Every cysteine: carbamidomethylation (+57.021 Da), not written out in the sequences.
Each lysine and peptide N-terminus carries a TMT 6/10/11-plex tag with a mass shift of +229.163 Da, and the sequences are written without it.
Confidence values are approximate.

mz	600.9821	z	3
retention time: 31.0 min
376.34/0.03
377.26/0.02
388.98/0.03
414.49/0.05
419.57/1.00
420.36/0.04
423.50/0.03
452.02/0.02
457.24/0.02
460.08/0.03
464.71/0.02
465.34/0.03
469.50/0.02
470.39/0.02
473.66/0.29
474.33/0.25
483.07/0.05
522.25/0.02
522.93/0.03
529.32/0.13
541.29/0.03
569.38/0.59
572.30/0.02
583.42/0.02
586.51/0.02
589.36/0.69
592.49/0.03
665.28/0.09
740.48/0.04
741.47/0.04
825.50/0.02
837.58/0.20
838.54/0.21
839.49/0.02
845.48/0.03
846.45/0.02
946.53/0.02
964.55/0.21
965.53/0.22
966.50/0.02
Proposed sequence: TQTESSTPPGIPGGSR
Match probability: 90%
PTMs: only the fixed ones
Molecular formula: C72[13C]4H126N21[15N]O28
Share of listed intensity explained: 47%
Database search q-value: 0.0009
Fragment matches:
ion	m/z
y9(2+)	419.57
y6-NH3	569.38
b7	964.55
y9	837.58
b11(2+)	665.28
y8	740.48
y4	376.34
b6-H2O	845.48

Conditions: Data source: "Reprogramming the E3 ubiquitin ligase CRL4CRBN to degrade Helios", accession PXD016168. The sample material stems from Homo sapiens. Experimental condition: run type: fraction series; strain: Jurkat; material: cells; health: T-cell acute lymphoblastic leukemia cell line; time: 4 hours; tmt channels: vehicle (DMSO) x3, ALV1 1 µM, ALV2 1 µM; fraction: 17. Protease for the digest: trypsin. The measurements used Orbitrap Fusion Lumos as the mass spectrometer and CID for fragmentation. Fragment tolerance: 0.5 m/z.